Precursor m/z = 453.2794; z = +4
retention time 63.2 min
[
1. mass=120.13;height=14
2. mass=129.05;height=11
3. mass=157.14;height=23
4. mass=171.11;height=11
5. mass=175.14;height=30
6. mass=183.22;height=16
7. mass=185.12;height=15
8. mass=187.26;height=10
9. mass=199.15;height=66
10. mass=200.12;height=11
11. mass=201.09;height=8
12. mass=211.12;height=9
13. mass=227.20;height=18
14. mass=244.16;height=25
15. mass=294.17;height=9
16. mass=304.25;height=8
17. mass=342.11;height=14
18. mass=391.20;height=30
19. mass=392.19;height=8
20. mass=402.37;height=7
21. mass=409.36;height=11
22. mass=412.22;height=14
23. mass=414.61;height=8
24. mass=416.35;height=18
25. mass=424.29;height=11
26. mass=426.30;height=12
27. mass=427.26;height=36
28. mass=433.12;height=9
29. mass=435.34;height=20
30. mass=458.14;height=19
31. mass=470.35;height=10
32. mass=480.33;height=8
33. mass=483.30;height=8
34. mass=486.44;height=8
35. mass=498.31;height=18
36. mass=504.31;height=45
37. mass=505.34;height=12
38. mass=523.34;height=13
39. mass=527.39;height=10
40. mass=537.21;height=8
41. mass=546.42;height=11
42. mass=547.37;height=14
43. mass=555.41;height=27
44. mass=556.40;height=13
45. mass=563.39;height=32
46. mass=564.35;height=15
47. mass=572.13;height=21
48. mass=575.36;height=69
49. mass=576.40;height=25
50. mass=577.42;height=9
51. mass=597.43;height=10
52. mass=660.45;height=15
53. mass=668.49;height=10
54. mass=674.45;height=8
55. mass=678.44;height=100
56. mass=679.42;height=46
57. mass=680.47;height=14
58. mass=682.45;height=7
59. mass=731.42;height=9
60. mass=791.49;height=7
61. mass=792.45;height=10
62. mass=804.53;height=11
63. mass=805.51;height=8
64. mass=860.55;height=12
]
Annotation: 244.16 -> y2; 412.22 -> y4; 483.30 -> y5; 804.53 -> y8; 157.14 -> b3++; 426.30 -> b4; 555.41 -> b5; 668.49 -> b6; 504.31 -> b9++; 537.21 -> b5-H2O; 523.34 -> y10++ or b15+++; 556.40 -> b5 isotope
ID: KALLELPIQHALAPAPK
Assignment confidence: very high
Alternative assignments: none in contention
Error: +0.5 ppm | Explained intensity: 18% | Cleavages seen: 8 of 16 | Protein match: Myosin head (Motor domain) domain-containing protein (TGME49_291020, S8F3J9) | Observed mass: 1809.088 Da | Residues whose order the peaks leave open: K1-L3, P7-Q9, H10-L12, P14-A15, P16-K17

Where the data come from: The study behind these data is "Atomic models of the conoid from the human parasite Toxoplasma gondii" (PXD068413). The biological material was derived from Toxoplasma gondii. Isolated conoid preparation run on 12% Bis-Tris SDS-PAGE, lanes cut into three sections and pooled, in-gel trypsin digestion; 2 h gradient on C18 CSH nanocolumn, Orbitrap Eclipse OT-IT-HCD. Peptides were produced with trypsin as the protease. Recorded on Orbitrap Eclipse. Low-resolution MS/MS; allow 0.5 m/z on fragment masses.